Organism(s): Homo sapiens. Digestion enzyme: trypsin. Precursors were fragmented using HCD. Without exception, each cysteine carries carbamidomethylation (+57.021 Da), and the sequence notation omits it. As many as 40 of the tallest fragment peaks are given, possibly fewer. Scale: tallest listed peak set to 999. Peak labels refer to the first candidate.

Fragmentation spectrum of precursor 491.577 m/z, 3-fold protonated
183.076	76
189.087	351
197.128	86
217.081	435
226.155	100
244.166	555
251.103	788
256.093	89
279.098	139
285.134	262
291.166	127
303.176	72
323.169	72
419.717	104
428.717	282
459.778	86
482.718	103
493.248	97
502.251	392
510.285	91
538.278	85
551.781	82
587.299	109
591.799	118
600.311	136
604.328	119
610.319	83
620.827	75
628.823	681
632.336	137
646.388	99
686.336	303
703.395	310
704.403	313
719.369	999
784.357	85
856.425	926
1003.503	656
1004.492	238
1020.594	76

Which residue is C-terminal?
R, that is, arginine.

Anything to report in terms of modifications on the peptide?
No.

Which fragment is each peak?
189.087 a(2) | 197.128 internal PV | 217.081 b(2) | 256.093 b(3)-H2O | 285.134 internal FH | 428.717 y(7)++ | 493.248 y(8)-H2O++ | 502.251 y(8)++ | 551.781 y(9)++ | 591.799 y(10)-NH3++ | 600.311 y(10)++ | 628.823 y(11)++ | 632.336 y(5) | 686.336 y(12)++ | 719.369 y(6) | 856.425 y(7) | 1003.503 y(8)

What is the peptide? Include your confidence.
TDGPVFHSNTLER - 99%

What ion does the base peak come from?
Ion: y(6). m/z: 719.369. Corresponds to the last 6 residues (SNTLER), charge 1+.

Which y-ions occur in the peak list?
y5, y6, y7, y8, y9, y10, y11 and y12.

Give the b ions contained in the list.
b2.

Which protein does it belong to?
Angiomotin (AMOT, Q4VCS5), residues 1052 to 1064.